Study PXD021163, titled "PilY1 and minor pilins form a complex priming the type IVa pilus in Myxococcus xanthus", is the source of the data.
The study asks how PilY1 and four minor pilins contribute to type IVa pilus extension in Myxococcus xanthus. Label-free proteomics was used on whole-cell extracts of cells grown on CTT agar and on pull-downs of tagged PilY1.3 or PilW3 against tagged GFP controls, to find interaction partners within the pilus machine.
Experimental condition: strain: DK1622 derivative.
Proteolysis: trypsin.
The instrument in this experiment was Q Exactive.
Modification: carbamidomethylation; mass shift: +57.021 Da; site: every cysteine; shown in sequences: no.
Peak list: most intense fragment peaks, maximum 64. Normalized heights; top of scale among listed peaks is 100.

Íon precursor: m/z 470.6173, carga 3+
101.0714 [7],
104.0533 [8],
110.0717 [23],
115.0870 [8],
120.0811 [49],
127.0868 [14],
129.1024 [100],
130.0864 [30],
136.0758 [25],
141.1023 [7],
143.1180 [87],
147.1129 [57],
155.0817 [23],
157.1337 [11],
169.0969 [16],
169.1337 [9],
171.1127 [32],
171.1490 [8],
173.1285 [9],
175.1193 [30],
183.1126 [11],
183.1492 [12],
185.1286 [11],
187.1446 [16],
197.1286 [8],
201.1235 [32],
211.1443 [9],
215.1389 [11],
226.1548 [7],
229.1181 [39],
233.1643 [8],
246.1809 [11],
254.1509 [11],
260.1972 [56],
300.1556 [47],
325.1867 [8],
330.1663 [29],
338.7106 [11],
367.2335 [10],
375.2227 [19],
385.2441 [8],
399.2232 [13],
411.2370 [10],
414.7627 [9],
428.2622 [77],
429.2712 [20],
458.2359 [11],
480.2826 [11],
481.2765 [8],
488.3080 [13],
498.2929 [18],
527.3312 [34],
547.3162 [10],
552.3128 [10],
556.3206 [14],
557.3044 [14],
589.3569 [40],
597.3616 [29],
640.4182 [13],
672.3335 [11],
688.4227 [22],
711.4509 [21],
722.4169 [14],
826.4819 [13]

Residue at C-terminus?
That is lysine (K).

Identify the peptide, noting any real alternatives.
- AVKPPGTAVTLDLK	very high, 99%

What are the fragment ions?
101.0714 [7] [?],
104.0533 [8] [?],
110.0717 [23] [?],
115.0870 [8] [?],
120.0811 [49] [?],
127.0868 [14] [?],
129.1024 [100] [y1-H2O],
130.0864 [30] [y1-NH3],
136.0758 [25] [?],
141.1023 [7] [b3-H2O^2+],
143.1180 [87] [a2],
147.1129 [57] [y1],
155.0817 [23] [?],
157.1337 [11] [?],
169.0969 [16] [?],
169.1337 [9] [?],
171.1127 [32] [b2],
171.1490 [8] [?],
173.1285 [9] [?],
175.1193 [30] [?],
183.1126 [11] [?],
183.1492 [12] [?],
185.1286 [11] [?],
187.1446 [16] [?],
197.1286 [8] [?],
201.1235 [32] [?],
211.1443 [9] [?],
215.1389 [11] [?],
226.1548 [7] [?],
229.1181 [39] [?],
233.1643 [8] [?],
246.1809 [11] [?],
254.1509 [11] [?],
260.1972 [56] [y2],
300.1556 [47] [?],
325.1867 [8] [?],
330.1663 [29] [TLD internal],
338.7106 [11] [?],
367.2335 [10] [?],
375.2227 [19] [y3],
385.2441 [8] [AVTL internal],
399.2232 [13] [?],
411.2370 [10] [?],
414.7627 [9] [?],
428.2622 [77] [?],
429.2712 [20] [?],
458.2359 [11] [?],
480.2826 [11] [?],
481.2765 [8] [?],
488.3080 [13] [y4],
498.2929 [18] [?],
527.3312 [34] [?],
547.3162 [10] [y11-H2O^2+],
552.3128 [10] [?],
556.3206 [14] [y11^2+],
557.3044 [14] [?],
589.3569 [40] [y5],
597.3616 [29] [?],
640.4182 [13] [?],
672.3335 [11] [?],
688.4227 [22] [y6],
711.4509 [21] [?],
722.4169 [14] [b8],
826.4819 [13] [?]

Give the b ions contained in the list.
b2 and b8.

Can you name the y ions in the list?
y1, y2, y3, y4, y5, y6 and y11.